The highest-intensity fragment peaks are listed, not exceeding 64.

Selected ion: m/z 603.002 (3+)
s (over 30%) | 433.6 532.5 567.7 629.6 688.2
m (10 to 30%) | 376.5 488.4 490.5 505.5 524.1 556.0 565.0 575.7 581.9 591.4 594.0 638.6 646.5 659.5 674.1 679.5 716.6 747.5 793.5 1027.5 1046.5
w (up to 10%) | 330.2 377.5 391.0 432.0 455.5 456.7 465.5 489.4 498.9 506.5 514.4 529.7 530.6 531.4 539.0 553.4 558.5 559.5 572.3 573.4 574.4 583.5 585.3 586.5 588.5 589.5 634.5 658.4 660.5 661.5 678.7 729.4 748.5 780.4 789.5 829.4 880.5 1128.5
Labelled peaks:
mz,ion
376.5,y1
433.6,y2
532.5,y3
780.4,y5
391.0,y5^2
646.5,b4
793.5,b5
880.5,b6
1027.5,b7
1128.5,b8
565.0,b8^2
638.6,b9^2
688.2,b10^2
716.6,b11^2
455.5,y6-18^2
505.5,b7-18^2
556.0,b8-18^2
629.6,b9-18^2
679.5,y4 or y10^2
377.5,y1+i
Peptide matches:
- (tmt)-YGPVFSFTM(ox)VGK(tmt) [0.99]
Modifications: a TMT 6/10/11-plex tag on the N-terminus, oxidation on M9 and a TMT 6/10/11-plex tag on K12; Molecular formula: C80[13C]8H133N15[15N]2O21S; Calculated mass: 1805.9792 Da; Explained intensity: 57%; Backbone bonds with an ion: 8 of 11; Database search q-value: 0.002; Protein match: Lanosterol 14-alpha demethylase (Cyp51a1, Q8K0C4); Precursor neutral mass: 1805.984 Da; Stretches of unproven order: Y1-V4

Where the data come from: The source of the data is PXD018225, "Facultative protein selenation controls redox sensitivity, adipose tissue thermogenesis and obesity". The biological material was derived from Mus musculus. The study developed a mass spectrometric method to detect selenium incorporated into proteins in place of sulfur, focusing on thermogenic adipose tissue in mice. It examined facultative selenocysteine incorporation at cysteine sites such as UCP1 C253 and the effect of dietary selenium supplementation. Cleaved with trypsin. MS2 spectra: CID, acquired on LTQ Orbitrap Velos. Fragment tolerance: 0.5 m/z.